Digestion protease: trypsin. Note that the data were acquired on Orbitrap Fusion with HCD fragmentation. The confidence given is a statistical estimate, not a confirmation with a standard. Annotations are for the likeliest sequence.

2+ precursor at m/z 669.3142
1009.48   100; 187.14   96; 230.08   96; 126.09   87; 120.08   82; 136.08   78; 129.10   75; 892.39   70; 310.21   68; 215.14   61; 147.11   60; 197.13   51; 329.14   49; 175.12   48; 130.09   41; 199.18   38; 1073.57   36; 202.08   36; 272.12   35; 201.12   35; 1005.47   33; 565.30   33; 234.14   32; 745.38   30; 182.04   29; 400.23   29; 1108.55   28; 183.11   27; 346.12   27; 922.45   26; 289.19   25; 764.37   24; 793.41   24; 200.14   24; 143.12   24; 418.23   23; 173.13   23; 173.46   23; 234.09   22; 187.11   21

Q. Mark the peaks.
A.
y1: 147.11
y3: 289.19
y4: 418.23
y5: 565.30
y7: 793.41
y8: 922.45
y9: 1009.48
y10: 1108.55
b2: 230.08
b3: 329.14
y1-H2O: 129.10
y1-NH3: 130.09
y2-H2O: 200.14
y2-NH3: 201.12
a2: 202.08
int EAA: 272.12
int SEE: 346.12
imm F: 120.08

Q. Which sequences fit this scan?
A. NDVSEEVFEAAK
Confidence: 99%

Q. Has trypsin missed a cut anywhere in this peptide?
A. There are none.

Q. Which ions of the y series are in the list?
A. y1, y3, y4, y5, y7, y8, y9 and y10.